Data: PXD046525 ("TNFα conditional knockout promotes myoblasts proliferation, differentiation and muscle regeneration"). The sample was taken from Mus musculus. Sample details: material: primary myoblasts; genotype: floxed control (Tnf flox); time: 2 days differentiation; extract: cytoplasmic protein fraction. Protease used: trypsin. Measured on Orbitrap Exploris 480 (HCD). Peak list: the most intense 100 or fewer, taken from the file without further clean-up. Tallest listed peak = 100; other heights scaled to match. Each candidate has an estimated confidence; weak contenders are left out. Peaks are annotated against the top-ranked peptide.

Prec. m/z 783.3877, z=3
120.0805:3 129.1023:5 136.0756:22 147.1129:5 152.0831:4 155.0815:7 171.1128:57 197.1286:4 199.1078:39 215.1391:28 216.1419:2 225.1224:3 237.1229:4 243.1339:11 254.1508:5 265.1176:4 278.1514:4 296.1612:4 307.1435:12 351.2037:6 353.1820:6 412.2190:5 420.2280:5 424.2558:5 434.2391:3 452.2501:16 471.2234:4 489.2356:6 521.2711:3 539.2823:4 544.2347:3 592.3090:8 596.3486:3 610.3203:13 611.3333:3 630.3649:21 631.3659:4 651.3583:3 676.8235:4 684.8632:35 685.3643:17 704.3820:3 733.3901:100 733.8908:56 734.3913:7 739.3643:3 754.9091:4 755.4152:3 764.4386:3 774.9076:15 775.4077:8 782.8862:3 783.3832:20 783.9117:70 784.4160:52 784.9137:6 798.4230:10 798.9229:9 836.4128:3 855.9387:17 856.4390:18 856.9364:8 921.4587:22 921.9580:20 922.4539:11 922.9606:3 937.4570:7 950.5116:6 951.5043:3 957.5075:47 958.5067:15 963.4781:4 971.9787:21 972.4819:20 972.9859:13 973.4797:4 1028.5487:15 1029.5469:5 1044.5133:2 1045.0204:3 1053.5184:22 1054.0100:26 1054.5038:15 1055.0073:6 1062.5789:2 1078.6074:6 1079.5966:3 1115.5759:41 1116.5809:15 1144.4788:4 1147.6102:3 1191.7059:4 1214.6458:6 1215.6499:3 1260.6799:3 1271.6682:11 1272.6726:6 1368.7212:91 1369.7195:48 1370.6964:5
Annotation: 651.3583 (y5), 764.4386 (y6 +I), 950.5116 (y8 +AD), 1078.6074 (y9 +K), 1191.7059 (y10 +I), 596.3486 (y10^2+), 704.3820 (y12^2+ +TD), 754.9091 (y13^2+ +T), 798.4230 (y14^2+ +S), 855.9387 (y15^2+ +D), 921.4587 (y16^2+ +M), 971.9787 (y17^2+ +T), 1053.5184 (y18^2+ +Y), 243.1339 (b2 +EI), 963.4781 (y17-NH3^2+), 1044.5133 (y18-H2O^2+), 225.1224 (b2-H2O), 489.2356 (b4-H2O), 215.1391 (a2), 783.3832 (p^3+), 136.0756 (immonium Y), 216.1419 (a2 13C), 755.4152 (y13^2+ 13C), 798.9229 (y14^2+ 13C), 856.4390 (y15^2+ 13C), 856.9364 (y15^2+ 13C2), 921.9580 (y16^2+ 13C), 922.4539 (y16^2+ 13C2), 922.9606 (y16^2+ 13C3), 972.4819 (y17^2+ 13C), 972.9859 (y17^2+ 13C2), 973.4797 (y17^2+ 13C3), 1045.0204 (y18-H2O^2+ 13C)
Putative peptide: EIYTMDSTTDIKADINKAYR
P(correct): 99%
Modifications: none | Mass error: +2.0 ppm | Explained intensity: 25% | Organism: Mus musculus | Measured neutral mass: 2347.141 Da | Order taken from the database: E1-I2, T9-D10, A13-D14, N16-R20
Apparently also in the isolation window: TPPGVSAPTEPLLC[Carbamidomethyl]K, charge 2, m/z 783.92; its peaks: 147.1129 (y1), 199.1078 (b2), 296.1612 (b3), 307.1435 (y2), 353.1820 (b4), 420.2280 (y3), 452.2501 (b5), 539.2823 (b6), 610.3203 (b7), 630.3649 (y5), 957.5075 (y8), 1028.5487 (y9), 1115.5759 (y10), 1214.6458 (y11), 1260.6799 (b13), 1271.6682 (y12), 1368.7212 (y13)